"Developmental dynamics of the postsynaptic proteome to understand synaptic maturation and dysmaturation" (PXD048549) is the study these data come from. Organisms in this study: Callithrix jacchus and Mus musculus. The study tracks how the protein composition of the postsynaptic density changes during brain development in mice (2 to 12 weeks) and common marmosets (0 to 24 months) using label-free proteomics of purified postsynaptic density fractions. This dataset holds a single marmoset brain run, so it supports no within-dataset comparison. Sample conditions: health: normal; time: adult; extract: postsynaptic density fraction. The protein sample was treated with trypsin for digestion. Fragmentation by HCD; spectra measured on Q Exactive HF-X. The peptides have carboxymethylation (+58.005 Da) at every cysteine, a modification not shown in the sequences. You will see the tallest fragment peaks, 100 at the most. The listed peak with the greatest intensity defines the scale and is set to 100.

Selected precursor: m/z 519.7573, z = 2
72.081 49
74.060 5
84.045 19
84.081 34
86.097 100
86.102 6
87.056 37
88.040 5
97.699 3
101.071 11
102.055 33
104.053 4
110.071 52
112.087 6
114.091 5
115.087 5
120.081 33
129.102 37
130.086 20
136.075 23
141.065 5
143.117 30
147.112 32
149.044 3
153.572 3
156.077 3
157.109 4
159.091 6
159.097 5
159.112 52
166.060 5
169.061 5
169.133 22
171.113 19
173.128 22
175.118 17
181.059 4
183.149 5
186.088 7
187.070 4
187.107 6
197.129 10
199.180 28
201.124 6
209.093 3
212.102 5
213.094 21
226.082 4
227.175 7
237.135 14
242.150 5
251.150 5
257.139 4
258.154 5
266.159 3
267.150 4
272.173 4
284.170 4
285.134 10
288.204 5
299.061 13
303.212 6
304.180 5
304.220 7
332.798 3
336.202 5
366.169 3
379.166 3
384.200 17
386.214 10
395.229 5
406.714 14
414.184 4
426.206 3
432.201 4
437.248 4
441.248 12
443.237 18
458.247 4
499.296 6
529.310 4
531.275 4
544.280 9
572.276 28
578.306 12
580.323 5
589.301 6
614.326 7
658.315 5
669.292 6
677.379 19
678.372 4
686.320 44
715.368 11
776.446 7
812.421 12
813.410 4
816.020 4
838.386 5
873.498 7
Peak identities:
ion	m/z
imm(V)	72.081
a1	74.060
imm(Q-17)	84.045
imm(L/I)	86.097
imm(N)	87.056
imm(Q)	101.071
imm(R-17)	112.087
imm(F)	120.081
y1-18	157.109
a2	173.128
y1	175.118
b2	201.124
y4-17^2	257.139
y2	288.204
y5	677.379
y6	838.386
Assignment: TVCFQNLR (confidence 85%)
PTMs: only the fixed ones | Elemental formula: C44H71N13O14S | Intensity explained: 27% | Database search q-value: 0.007 | Residues the ladder does not order: T1-V2, F4-N6